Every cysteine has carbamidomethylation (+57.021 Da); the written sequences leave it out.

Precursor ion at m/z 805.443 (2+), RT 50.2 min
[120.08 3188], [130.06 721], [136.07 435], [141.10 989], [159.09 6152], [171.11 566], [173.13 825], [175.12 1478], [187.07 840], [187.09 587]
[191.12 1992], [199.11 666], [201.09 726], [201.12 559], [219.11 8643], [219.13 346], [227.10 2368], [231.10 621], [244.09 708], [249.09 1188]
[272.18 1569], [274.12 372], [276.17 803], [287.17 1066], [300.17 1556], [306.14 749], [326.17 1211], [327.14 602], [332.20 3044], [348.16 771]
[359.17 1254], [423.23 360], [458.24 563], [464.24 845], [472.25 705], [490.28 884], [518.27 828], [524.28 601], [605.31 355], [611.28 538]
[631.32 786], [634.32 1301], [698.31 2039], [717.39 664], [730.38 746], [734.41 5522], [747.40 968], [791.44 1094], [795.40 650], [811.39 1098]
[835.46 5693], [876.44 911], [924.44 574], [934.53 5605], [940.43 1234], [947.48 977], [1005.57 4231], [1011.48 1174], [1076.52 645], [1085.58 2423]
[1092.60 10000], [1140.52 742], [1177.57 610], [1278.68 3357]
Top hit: FALWSAVTPLTFTR (confidence 99%)
Modified residues: none; Calculated monoisotopic mass: 1608.8664 Da; Bond coverage: 11 of 13; Organism: Homo sapiens; Measured neutral mass: 1608.871 Da; Order not shown by the fragments: F1-A2, P9-L10
Ions assigned: 120.08 immonium F; 159.09 immonium W; 171.11 internal AV; 173.13 internal VT-CO; 175.12 y1; 191.12 a2; 199.11 internal TP; 201.12 internal VT; 219.11 b2; 272.18 internal LW-CO; 274.12 internal WS; 276.17 y2; 300.17 internal LW; 332.20 b3; 423.23 y3; 458.24 internal ALWS; 490.28 a4; 518.27 b4; 524.28 y4; 605.31 b5; 717.39 y6-NH3; 734.41 y6; 835.46 y7; 934.53 y8; 1005.57 y9; 1092.60 y10; 1278.68 y11

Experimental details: Taxonomy: Homo sapiens. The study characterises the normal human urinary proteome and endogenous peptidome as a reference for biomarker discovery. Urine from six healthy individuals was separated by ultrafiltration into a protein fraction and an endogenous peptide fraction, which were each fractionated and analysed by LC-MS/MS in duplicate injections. Which fragmentation method? HCD.